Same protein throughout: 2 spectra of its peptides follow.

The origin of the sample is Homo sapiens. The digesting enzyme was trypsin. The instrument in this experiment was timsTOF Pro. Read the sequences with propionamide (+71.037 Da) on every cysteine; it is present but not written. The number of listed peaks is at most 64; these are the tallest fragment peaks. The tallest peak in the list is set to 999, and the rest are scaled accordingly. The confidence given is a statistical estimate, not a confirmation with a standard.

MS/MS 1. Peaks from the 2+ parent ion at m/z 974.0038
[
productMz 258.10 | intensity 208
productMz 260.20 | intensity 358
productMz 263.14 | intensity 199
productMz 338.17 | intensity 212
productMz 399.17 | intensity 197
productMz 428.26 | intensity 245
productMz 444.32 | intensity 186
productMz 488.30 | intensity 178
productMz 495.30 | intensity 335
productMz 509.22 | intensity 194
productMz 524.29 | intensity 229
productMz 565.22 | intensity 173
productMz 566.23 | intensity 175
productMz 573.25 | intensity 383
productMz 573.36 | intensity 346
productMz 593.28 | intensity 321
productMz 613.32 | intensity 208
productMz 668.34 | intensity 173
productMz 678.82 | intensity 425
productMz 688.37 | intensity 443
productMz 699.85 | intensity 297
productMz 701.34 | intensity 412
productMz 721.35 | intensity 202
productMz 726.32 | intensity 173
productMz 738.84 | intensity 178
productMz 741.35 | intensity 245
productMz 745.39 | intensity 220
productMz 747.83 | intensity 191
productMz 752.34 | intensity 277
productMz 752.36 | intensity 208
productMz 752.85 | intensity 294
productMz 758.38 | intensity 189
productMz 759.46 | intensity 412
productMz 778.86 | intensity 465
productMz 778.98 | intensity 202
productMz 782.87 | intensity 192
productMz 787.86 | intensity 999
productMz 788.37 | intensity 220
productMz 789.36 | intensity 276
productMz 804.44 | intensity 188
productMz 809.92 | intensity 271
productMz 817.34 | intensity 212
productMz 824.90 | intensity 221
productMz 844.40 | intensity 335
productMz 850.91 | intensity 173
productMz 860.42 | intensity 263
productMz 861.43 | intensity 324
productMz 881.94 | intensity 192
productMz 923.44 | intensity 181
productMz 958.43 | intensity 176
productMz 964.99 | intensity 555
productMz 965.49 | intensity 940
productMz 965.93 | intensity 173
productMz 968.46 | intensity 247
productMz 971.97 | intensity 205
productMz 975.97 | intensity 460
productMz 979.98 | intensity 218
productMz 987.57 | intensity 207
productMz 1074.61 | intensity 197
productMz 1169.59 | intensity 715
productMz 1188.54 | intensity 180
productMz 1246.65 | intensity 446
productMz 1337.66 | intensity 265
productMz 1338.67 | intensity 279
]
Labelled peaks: 260.20 is y(2)+, 444.32 is y(4)+, 573.25 is b(5)+, 573.36 is y(5)+, 678.82 is b(13)-H2O++, 701.34 is b(6)+, 741.35 is b(7)-NH3+, 745.39 is y(14)++, 752.34 is b(14)++, 752.85 is b(14)++ isotope, 759.46 is y(7)+, 778.86 is b(15)-H2O++, 787.86 is b(15)++, 809.92 is y(15)++, 844.40 is b(16)++, 860.42 is y(16)++, 964.99 is p-H2O++, 965.49 is p-NH3++, 987.57 is y(9)+, 1074.61 is y(10)+, 1188.54 is b(11)+, 1246.65 is y(12)+
Top hit: LNTEDKGDSLDSVEALIK [very strong]

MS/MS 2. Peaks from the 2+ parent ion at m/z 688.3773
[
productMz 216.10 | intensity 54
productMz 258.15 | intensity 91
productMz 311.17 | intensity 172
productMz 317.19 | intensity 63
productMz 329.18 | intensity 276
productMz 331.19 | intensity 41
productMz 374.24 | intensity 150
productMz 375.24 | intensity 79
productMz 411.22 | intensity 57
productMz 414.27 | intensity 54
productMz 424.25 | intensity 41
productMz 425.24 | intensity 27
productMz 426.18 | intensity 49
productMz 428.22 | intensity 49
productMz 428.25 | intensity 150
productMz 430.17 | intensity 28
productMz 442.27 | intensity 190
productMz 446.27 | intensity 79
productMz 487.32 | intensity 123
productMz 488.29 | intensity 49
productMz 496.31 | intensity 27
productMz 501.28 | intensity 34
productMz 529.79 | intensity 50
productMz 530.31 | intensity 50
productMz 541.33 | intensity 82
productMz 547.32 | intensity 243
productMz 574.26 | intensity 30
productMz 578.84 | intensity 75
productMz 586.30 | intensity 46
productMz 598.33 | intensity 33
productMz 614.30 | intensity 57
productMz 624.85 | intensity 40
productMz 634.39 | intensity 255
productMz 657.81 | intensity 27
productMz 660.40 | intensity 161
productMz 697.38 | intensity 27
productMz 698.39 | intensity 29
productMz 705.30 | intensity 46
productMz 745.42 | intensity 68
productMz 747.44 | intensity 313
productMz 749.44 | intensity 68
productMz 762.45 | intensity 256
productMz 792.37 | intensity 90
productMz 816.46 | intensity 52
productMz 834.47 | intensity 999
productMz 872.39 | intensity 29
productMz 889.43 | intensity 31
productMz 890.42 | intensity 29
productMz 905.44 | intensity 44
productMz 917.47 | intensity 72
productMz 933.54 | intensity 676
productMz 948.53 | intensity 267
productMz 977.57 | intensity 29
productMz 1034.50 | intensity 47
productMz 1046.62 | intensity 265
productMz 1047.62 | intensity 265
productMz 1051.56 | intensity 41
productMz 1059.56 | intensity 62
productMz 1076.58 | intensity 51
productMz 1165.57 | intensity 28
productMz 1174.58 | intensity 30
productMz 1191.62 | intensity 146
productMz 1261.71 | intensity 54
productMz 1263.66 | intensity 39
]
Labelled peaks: 258.15 is y(2)-NH3+, 374.24 is y(3)+, 428.22 is b(4)+, 430.17 is internal DQW, 487.32 is y(4)+, 488.29 is internal QFLV, 586.30 is a(5)+, 614.30 is b(5)+, 634.39 is y(5)+, 745.42 is y(6)-NH3+, 762.45 is y(6)+, 872.39 is b(7)-NH3+, 889.43 is b(7)+, 948.53 is y(7)+, 1059.56 is y(8)-NH3+, 1076.58 is y(8)+, 1174.58 is y(9)-NH3+, 1191.62 is y(9)+
Top hit: LADQWQFLVQK [very strong]

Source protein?
Spectrin alpha chain, non-erythrocytic 1 (SPTAN1, Q13813).